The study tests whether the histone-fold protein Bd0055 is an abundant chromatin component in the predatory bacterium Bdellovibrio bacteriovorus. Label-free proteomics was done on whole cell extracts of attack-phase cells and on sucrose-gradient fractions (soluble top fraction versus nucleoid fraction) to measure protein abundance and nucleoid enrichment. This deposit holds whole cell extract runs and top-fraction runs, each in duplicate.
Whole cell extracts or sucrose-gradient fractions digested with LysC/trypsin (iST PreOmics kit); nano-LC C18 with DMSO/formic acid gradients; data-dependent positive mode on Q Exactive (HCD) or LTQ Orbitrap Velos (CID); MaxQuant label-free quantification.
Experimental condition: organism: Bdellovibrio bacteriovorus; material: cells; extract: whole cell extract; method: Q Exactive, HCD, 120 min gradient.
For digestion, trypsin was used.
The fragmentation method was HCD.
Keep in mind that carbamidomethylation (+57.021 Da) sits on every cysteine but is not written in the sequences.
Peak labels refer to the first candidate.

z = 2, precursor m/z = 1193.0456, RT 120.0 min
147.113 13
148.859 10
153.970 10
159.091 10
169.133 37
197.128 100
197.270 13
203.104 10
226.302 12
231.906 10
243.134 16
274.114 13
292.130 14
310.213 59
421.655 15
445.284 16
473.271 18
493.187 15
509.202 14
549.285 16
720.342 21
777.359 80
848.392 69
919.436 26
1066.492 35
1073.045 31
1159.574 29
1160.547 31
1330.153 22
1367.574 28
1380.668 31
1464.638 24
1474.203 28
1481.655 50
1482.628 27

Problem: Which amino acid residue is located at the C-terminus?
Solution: Lysine, K.

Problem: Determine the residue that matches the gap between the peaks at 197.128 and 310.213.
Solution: Here the gap is 113.085, a match for leucine or isoleucine (L/I) with its residue mass of 113.084.

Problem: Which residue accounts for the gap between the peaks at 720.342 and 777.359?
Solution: Observed 57.017, residue mass 57.021, matched to glycine (G).

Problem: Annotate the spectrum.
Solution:
197.128 b2
777.359 y7
848.392 y8
310.213 b3
1481.655 y14
169.133 a2
1066.492 y10
1367.574 y13
919.436 y9
720.342 y6
473.271 b4
445.284 a4
147.113 y1
159.091 imm(W)

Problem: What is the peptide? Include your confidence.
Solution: PVLYAM(ox)NVNDADFAAGGNDWTK - 0.99

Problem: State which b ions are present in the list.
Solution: b2, b3 and b4.

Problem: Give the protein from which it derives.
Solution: Ribosome-binding ATPase YchF (ychF, A0A1Z3N6N9, Bdellovibrio bacteriovorus), residues 202 to 223.

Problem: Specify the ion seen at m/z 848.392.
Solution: m/z: 848.392 | Ion: y8 | Description: the last 8 residues (AGGNDWTK), charge 1+